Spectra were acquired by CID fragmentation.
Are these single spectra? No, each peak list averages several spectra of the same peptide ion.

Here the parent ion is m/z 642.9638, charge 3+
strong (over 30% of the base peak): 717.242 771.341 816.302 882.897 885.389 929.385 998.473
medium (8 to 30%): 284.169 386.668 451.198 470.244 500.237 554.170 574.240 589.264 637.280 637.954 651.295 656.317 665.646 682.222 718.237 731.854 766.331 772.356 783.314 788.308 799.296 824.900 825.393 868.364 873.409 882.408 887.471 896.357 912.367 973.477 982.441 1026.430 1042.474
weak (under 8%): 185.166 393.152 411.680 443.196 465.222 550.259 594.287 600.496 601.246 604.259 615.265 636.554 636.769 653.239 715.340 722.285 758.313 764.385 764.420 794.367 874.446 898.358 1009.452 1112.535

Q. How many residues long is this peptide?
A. Number of residues: 15.

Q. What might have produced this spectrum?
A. YDGEHDVLLNDWWHK
Estimated confidence: near certain, 99%

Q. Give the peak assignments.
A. 284.169 y2, 443.196 y6^2, 470.244 y3, 550.259 y13^3, 637.280 p-17^3, 656.317 y4, 717.242 b6, 718.237 b6 M+1, 731.854 y11^2, 771.341 y5, 772.356 y5 M+1, 788.308 a7, 816.302 b7, 824.900 y13^2, 868.364 y6-17, 873.409 y14-18^2, 882.408 y14^2, 885.389 y6, 929.385 b8, 998.473 y7, 1042.474 b9